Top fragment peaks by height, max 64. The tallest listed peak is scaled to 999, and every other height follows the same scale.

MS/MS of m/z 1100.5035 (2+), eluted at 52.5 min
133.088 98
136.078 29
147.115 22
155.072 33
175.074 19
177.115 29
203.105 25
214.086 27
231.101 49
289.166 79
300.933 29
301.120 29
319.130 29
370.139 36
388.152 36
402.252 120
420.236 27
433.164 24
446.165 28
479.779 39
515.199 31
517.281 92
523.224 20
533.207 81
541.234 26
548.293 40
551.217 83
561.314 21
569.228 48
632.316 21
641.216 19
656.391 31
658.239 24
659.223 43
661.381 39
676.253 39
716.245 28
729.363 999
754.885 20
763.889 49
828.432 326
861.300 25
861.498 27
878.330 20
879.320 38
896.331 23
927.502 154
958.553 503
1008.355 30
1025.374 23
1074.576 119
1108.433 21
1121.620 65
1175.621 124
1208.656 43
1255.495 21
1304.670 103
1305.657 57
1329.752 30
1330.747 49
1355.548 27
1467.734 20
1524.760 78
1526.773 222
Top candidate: TESDNEGYETFVVPDDIGGR (99%)
Mods: none
Formula: C93H138N24O38
Calculated mass: 2198.9604 Da
Error: +14.6 ppm
Bond coverage: 13 of 19
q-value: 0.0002
From protein: Glucose-6-phosphate isomerase (pgi, A0A1D2LA04)
Protein's organism: Brochothrix thermosphacta
Measured neutral mass: 2198.992 Da
Order not shown by the fragments: T1-E2, S3-D4, N5-E6, P14-D15, G18-R20
Assignments: 289.166 y3 +GGR | 402.252 y4 +I | 517.281 y5 +D | 729.363 y7 +PD | 828.432 y8 +V | 927.502 y9 +V | 1074.576 y10 +F | 1175.621 y11 +T | 1304.670 y12 +E | 1467.734 y13 +Y | 1524.760 y14 +G | 231.101 b2 +TE | 433.164 b4 +SD | 676.253 b6 +NE | 658.239 b6-H2O | 659.223 b6-NH3 | 716.245 b7-NH3 | 878.330 b8-H2O | 879.320 b8-NH3 | 1008.355 b9-NH3 | 1255.495 b11-H2O | 1355.548 b12-NH3 | 203.105 a2 | 301.120 internal-NEG | 541.234 internal-YETF | 136.078 imm. Y

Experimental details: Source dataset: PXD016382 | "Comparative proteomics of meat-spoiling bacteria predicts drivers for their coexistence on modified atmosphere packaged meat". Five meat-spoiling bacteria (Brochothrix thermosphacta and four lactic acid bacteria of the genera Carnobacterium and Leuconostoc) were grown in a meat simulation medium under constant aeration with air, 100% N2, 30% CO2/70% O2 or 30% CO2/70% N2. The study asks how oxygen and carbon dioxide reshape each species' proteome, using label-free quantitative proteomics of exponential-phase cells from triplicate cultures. Sample conditions: material: bacterial cells; medium: meat simulation medium; time: exponential growth phase. Proteins were digested with trypsin. The measurements used Q Exactive HF-X as the mass spectrometer and HCD for fragmentation.